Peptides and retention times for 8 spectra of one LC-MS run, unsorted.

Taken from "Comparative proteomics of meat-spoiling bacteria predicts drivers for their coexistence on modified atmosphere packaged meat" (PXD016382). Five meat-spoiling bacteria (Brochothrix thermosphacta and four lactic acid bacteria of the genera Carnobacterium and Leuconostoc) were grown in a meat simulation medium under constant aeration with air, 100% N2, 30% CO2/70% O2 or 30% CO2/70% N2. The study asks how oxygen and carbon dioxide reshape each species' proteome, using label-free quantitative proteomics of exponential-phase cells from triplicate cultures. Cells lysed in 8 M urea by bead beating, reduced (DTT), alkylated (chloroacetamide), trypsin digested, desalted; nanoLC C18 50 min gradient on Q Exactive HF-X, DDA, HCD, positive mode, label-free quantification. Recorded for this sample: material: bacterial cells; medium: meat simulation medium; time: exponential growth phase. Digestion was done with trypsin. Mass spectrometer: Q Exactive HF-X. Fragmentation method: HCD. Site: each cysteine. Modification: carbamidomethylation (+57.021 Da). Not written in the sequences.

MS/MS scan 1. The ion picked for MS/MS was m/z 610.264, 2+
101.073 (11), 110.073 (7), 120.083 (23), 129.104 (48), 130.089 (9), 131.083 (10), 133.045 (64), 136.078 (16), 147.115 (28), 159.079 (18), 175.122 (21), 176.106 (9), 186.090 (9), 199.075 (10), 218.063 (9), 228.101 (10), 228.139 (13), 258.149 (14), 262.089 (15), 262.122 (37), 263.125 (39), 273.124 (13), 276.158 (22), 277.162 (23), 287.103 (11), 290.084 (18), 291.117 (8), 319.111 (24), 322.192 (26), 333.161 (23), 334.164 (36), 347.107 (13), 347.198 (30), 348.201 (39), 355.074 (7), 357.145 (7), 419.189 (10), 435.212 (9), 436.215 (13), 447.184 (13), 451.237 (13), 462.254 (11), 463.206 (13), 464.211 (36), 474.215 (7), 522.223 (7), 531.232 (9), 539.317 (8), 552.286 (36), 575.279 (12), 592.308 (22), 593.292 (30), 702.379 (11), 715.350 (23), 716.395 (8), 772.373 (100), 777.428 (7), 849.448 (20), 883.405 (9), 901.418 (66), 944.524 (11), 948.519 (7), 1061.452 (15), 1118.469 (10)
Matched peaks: y1 (175.122); y2 (322.192); y3 (451.237); y4 (552.286); y5 (715.350); y6 (772.373); y7 (901.418); y8 (1061.452); y8++ (531.232); y9 (1118.469); b2 (159.079); b3 (319.111); y7-H2O (883.405); y8-H2O++ (522.223); a2 (131.083); a3 (291.117); int GCE (347.107); F immonium (120.083); C(cam) immonium (133.045); Y immonium (136.078)
Proposed peptide: TGCEGYTEFR
Certainty: 99%
Another precursor seems to contribute: SGQVFYLHNR (2+, m/z 610.82): b3 (273.124); y4 (539.317); y5 (702.379); y6 (849.448); y7 (948.519)
Eluted at 35.6 min

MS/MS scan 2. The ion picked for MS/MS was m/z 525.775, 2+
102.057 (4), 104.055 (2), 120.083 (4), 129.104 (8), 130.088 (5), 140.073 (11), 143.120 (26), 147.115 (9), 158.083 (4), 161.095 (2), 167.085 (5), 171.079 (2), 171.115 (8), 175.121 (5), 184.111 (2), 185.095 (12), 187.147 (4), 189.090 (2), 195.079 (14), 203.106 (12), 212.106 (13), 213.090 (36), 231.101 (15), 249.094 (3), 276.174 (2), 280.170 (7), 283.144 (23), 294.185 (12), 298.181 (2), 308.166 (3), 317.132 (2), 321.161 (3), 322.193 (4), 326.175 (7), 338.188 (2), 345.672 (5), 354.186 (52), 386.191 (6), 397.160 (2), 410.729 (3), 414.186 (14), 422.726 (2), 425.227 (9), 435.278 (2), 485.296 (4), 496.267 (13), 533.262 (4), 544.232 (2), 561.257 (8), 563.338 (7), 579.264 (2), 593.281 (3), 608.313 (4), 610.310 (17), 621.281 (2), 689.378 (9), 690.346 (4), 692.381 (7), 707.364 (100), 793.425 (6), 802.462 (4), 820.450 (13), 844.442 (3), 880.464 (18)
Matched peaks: y1 (147.115); y2 (294.185); y3 (425.227); y4 (496.267); y5 (610.310); y6 (707.364); y6++ (354.186); y7 (820.450); y7++ (410.729); b2 (231.101); y1-H2O (129.104); y1-NH3 (130.088); y2-H2O (276.174); y5-NH3 (593.281); y6-NH3++ (345.672); b2-H2O (213.090); b3-H2O (326.175); b6-H2O (608.313); a1 (102.057); a2 (203.106); int PN-CO (184.111); int PN (212.106); int PNA (283.144); int NAM (317.132); int PNAM (414.186); int PNAMF (561.257); M immonium (104.055); F immonium (120.083)
Proposed peptide: ETLPNAMFK
Certainty: 99%
Another precursor seems to contribute: GLSTEQIFR (2+, m/z 525.79): b2 (171.115); y1 (175.121); y2 (322.193); y3 (435.278); y4 (563.338); y5 (692.381); y7 (880.464)
Eluted at 44.9 min

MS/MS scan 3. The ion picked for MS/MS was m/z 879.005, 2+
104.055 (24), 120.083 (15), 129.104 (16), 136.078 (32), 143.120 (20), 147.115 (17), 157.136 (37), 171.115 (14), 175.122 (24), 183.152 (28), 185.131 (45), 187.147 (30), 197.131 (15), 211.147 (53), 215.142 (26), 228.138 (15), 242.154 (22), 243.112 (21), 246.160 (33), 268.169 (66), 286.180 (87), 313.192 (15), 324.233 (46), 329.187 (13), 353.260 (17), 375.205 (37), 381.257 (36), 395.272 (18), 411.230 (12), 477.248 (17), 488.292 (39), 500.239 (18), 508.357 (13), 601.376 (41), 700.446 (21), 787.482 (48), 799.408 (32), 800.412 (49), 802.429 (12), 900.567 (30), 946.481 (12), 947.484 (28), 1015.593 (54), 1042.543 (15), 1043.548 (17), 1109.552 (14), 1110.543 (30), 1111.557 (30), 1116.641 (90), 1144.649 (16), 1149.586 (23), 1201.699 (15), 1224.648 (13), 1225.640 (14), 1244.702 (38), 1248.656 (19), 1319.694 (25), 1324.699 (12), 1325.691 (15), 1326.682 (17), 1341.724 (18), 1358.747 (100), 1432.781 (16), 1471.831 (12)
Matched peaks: y1 (175.122); y2 (246.160); y3 (375.205); y4 (488.292); y5 (601.376); y6 (700.446); y7 (787.482); y8 (900.567); y9 (1015.593); y10 (1116.641); y11 (1244.702); y12 (1358.747); y13 (1471.831); b2 (185.131); b3 (286.180); y12-NH3 (1341.724); b3-H2O (268.169); b4-H2O (381.257); a2 (157.136); int LT-CO (187.147); int LT-H2O (197.131); int LT (215.142); int IN (228.138); int NQ (243.112); int TIN (329.187)
Proposed peptide: ALTINQTDLSVIIEAR
Certainty: 99%
Eluted at 58.5 min

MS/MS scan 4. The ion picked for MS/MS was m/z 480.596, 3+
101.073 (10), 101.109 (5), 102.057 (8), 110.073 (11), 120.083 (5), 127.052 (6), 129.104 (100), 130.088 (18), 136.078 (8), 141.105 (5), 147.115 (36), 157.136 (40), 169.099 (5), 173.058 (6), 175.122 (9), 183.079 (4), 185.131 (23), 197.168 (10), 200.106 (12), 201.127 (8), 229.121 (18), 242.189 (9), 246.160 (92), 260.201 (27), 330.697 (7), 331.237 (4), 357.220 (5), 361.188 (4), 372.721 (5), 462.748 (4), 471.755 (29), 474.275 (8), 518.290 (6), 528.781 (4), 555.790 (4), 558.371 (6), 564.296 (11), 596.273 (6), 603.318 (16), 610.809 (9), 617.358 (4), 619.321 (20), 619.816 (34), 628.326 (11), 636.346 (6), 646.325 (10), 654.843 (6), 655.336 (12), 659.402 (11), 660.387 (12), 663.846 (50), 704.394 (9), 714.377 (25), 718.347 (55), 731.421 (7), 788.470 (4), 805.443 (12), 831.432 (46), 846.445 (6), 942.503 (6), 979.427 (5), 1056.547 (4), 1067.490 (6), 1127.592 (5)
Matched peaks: y1 (147.115); y2 (260.201); y4 (518.290); y5 (617.358); y6 (704.394); y7 (805.443); y8 (942.503); y8++ (471.755); y9 (1056.547); y9++ (528.781); y10 (1127.592); y10++ (564.296); y11++ (628.326); y12++ (663.846); b2 (185.131); y1-H2O (129.104); y1-NH3 (130.088); y2-H2O (242.189); y8-H2O++ (462.748); y11-H2O++ (619.321); y11-NH3++ (619.816); y12-H2O++ (654.843); y12-NH3++ (655.336); a2 (157.136); Q immonium (101.073); K immonium (101.109); E immonium (102.057); H immonium (110.073)
Proposed peptide: IAQANHTSVEELK
Certainty: 99%
Eluted at 30.3 min

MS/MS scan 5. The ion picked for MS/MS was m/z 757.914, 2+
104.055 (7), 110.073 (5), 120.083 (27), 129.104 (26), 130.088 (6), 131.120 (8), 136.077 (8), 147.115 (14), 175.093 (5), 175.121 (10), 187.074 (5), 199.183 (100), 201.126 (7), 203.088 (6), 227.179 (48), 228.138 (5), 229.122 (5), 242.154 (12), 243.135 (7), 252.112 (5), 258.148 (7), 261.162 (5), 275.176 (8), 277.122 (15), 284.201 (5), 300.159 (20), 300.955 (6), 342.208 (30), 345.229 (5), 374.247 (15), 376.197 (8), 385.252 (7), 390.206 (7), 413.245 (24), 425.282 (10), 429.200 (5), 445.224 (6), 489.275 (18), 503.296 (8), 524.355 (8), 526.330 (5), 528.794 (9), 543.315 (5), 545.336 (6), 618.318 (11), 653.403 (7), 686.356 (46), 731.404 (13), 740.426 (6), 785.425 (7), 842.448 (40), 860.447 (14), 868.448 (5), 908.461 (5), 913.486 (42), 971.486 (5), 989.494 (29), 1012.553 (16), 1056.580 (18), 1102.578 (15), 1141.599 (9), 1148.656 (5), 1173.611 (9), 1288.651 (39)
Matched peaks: y1 (147.115); y2 (275.176); y3 (374.247); y4 (489.275); y5 (618.318); y6 (731.404); y7 (860.447); y8 (989.494); y9 (1102.578); y10 (1173.611); y11 (1288.651); b2 (227.179); b3 (342.208); b4 (413.245); b5 (526.330); y1-H2O (129.104); y1-NH3 (130.088); y2-NH3 (258.148); y8-H2O (971.486); a2 (199.183); a4 (385.252); int DA (187.074); int ID-CO (201.126); int VQ (228.138); int ID (229.122); int LE (243.135); int IDA (300.159)
Proposed peptide: LIDALEELEDVQK
Certainty: 99%
Another precursor seems to contribute: ILFEVAGVPEDVAR (2+, m/z 757.92): y1 (175.121); y3 (345.229); b4 (503.296); y6 (686.356); y7 (785.425); y8 (842.448); y9 (913.486); y10 (1012.553); y11 (1141.599)
Eluted at 57.8 min

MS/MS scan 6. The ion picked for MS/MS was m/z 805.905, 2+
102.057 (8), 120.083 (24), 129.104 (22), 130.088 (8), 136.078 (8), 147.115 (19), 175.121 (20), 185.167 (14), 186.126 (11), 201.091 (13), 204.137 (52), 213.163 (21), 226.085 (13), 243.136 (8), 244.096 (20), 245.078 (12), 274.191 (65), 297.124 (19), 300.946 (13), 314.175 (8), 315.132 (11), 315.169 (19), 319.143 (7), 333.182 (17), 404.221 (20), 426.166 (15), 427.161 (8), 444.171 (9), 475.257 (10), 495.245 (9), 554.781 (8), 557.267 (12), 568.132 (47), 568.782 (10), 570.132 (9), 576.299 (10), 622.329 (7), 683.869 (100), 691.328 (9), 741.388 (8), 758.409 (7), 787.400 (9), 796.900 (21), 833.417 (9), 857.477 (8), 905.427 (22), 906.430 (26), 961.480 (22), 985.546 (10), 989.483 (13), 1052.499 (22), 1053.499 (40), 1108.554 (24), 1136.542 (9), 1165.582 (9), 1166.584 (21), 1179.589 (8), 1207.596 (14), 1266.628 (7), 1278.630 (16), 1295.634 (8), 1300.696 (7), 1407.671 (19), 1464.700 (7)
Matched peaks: y1 (147.115); y2 (204.137); y3 (333.182); y4 (404.221); y5 (475.257); y6 (622.329); y12++ (683.869); y13++ (741.388); b2 (245.078); b8 (989.483); b8++ (495.245); b9++ (568.782); b10 (1207.596); b11 (1278.630); b12 (1407.671); b13 (1464.700); y1-H2O (129.104); y1-NH3 (130.088); y2-H2O (186.126); y3-H2O (315.169); a1 (102.057); a10 (1179.589); precursor-H2O++ (796.900); F immonium (120.083)
Proposed peptide: EDLREAFQFAAEGK
Certainty: 99%
Another precursor seems to contribute: ENAELFVDDLCQR (2+, m/z 804.88): y1 (175.121); b2 (244.096); b3 (315.132); b5 (557.267); y4 (576.299); y5 (691.328); y7 (905.427); y8 (1052.499); y9 (1165.582)
Eluted at 51.6 min

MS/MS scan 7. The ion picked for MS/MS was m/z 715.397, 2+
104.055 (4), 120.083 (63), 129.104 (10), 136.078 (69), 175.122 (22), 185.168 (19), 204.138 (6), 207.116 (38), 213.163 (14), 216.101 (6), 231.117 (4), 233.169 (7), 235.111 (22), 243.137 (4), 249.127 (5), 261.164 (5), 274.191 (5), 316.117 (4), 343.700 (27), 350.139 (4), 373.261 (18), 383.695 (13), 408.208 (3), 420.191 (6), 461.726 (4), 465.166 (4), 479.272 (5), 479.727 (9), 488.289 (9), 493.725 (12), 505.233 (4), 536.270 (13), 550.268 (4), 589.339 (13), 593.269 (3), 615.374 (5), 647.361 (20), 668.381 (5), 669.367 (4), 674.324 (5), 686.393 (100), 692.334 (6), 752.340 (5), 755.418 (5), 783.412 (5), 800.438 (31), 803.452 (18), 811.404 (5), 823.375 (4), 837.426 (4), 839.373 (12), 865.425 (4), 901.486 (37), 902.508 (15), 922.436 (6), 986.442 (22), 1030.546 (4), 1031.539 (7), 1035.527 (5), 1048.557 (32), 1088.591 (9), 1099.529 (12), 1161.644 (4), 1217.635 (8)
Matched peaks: y1 (175.122); y5 (647.361); y7 (803.452); y10 (1088.591); y11 (1217.635); b2 (213.163); y3-NH3 (420.191); a2 (185.168); int EGE (316.117); F immonium (120.083)
Proposed peptide: VLEGEVGVPLFDR
Certainty: 99%
Another precursor seems to contribute: YADDKVM(+15.99)FLFTNPTDVVR (3+, m/z 716.36): b2 (235.111); y2 (274.191); b3 (350.139); y3 (373.261); b4 (465.166); y4 (488.289); y5 (589.339); b5 (593.269); y6 (686.393); b6 (692.334); y7 (800.438); b7 (839.373); y8 (901.486); b8 (986.442); y9 (1048.557); b9 (1099.529); y10 (1161.644)
Eluted at 55.4 min

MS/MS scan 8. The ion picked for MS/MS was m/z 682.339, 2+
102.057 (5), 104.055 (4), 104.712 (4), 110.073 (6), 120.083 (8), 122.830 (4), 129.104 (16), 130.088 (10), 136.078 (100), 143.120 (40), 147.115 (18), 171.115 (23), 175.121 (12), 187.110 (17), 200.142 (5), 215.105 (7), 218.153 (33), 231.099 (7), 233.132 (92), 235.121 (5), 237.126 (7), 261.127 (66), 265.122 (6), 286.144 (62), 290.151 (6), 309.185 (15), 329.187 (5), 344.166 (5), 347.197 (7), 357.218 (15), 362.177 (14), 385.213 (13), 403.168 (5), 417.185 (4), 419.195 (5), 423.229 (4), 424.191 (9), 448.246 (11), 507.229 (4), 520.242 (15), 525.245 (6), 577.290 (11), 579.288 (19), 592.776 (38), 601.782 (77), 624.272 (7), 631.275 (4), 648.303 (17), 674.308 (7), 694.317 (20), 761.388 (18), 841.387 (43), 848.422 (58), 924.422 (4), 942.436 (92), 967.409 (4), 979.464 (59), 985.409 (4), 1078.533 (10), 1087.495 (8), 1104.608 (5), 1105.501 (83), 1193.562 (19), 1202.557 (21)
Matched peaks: y1 (175.121); y2 (290.151); y3 (419.195); y4 (520.242); y5 (648.303); y6 (761.388); y7 (848.422); y8 (979.464); y9 (1078.533); y10 (1193.562); b2 (171.115); b3 (286.144); b4 (385.213); y5-NH3 (631.275); a2 (143.120); a4 (357.218); int SLQ (329.187); E immonium (102.057); M immonium (104.055)
Proposed peptide: GIDVMSLQTEDR
Certainty: 99%
Another precursor seems to contribute: YPYTFDMTEAK (2+, m/z 683.32): y1 (147.115); y2 (218.153); b2 (261.127); y3 (347.197); b3 (424.191); y4 (448.246); b4 (525.245); y5 (579.288); y6 (694.317); y7 (841.387); y8 (942.436); y9 (1105.501); y10 (1202.557)
Eluted at 46.9 min